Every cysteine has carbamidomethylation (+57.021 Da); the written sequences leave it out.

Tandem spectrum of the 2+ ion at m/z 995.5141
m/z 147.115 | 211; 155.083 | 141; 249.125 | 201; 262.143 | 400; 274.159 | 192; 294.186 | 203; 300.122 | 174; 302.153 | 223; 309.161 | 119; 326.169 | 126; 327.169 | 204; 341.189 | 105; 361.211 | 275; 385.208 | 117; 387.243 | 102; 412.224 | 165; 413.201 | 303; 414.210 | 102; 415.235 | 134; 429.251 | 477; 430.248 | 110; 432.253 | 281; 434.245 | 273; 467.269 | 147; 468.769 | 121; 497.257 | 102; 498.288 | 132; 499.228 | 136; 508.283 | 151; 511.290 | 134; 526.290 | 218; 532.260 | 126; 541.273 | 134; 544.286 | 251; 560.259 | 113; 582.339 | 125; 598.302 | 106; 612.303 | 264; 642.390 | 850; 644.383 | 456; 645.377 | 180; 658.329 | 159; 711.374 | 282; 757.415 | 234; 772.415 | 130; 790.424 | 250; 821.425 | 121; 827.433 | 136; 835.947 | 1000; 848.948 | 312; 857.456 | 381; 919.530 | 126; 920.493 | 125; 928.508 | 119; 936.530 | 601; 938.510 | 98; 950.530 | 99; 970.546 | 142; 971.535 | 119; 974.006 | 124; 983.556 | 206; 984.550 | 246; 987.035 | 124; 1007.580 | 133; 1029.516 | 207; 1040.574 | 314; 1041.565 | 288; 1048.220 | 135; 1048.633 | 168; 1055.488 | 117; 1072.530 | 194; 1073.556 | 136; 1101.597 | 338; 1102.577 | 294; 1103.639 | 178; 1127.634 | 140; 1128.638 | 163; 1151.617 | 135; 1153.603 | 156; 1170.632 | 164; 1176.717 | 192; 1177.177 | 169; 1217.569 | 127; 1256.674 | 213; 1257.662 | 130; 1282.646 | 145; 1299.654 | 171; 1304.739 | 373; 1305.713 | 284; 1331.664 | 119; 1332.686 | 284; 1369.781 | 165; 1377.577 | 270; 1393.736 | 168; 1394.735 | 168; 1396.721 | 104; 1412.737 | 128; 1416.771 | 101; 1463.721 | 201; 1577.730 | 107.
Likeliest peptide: EFPGFLENQK[Carbamyl]DPLAVDK - 90%
Modified residues: carbamylation on K10
Theoretical neutral mass: 1988.9844 Da
Error: +14.7 ppm
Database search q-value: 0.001
Protein: Protein S100-A10 (S100A10, P60903)
Protein positions: 38-54
Interpreted peaks:
* 147.115 = y1
* 249.125 = a2
* 262.143 = y2
* 361.211 = y3
* 432.253 = y4
* 560.259 = b5-H2O
* 642.390 = y6
* 757.415 = y7
* 848.948 = y15-NH3²⁺
* 857.456 = y15²⁺
* 928.508 = y8
* 1153.603 = y10-NH3
* 1170.632 = y10
* 1282.646 = y11-NH3
* 1299.654 = y11
* 1394.735 = y12-H2O
* 1412.737 = y12

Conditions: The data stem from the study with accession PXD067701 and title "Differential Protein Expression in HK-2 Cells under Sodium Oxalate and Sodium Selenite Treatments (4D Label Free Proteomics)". Taxon: Homo sapiens. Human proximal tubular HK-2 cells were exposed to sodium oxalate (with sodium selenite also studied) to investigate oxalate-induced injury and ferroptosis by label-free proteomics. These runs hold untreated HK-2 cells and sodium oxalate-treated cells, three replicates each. Experimental condition: strain: HK-2; material: cells. The peptides come from proteins digested with trypsin. The spectra come from Q Exactive, and fragmentation was by HCD.